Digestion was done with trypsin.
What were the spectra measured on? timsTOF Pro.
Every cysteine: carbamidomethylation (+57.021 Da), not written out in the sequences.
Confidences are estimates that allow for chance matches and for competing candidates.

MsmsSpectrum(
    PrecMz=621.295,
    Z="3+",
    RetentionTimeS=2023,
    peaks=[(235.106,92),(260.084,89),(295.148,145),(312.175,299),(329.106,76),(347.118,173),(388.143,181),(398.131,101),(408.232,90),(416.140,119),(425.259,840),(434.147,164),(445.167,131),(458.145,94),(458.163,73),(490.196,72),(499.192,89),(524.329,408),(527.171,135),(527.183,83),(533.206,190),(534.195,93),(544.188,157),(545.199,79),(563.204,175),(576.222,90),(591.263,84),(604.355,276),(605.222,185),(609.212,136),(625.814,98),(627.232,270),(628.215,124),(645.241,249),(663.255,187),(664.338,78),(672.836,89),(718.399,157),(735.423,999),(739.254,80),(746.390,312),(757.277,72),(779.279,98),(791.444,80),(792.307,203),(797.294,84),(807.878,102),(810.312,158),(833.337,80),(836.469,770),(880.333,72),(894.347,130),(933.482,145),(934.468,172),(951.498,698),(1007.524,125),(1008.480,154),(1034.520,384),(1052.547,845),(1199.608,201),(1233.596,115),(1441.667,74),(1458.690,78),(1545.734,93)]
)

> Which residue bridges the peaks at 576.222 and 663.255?
The observed gap, 87.033, agrees with the residue mass of serine (S), 87.032.

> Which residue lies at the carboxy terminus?
Residue: arginine (R).

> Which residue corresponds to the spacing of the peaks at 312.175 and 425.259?
The observed gap, 113.084, agrees with the residue mass of leucine or isoleucine (L/I), 113.084.

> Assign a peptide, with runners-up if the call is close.
TQSSDGSFTDTNPVIHR 99%

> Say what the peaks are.
  235.106 internal SF
  260.084 internal SDG
  295.148 y2-17
  312.175 y2
  347.118 internal SSDG
  408.232 y3-17
  425.259 y3
  524.329 y4
  576.222 b6
  604.355 y5-17
  645.241 b7-18
  663.255 b7
  718.399 y6-17
  735.423 y6
  792.307 b8-18
  807.878 y15-18(2+)
  810.312 b8
  836.469 y7
  894.347 b9-17
  933.482 y8-18
  934.468 y8-17
  951.498 y8
  1034.520 y9-18
  1052.547 y9
  1199.608 y10
  1441.667 y13-17
  1458.690 y13
  1545.734 y14

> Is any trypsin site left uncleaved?
No.

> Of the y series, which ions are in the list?
y2, y3, y4, y6, y7, y8, y9, y10, y13 and y14.

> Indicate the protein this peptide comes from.
Complement system-related protein C4b (A0A5Q2UCV4, Cyprinus carpio), residues 1118 to 1134 (shared; other genes: 1).